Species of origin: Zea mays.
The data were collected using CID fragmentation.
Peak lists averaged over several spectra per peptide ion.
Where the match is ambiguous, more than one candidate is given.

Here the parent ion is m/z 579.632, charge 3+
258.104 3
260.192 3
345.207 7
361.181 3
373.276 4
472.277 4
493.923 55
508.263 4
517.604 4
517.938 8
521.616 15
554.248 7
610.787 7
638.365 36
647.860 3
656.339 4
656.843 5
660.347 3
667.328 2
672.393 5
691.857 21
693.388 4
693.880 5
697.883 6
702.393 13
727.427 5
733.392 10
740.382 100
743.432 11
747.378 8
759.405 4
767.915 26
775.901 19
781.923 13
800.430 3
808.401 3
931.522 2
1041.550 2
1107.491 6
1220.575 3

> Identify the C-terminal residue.
It is lysine (K).

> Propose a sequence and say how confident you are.
DAAPADRPPVSGDDLLK
Match probability: 99%

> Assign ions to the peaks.
b3 258.104, y2 260.192, y3 373.276, y14^3 493.923, y15^3 517.604, y12^2 656.339, y12^2 13C 656.843, y6 660.347, y13^2 691.857, y14^2 740.382, y7 747.378, y15^2 775.901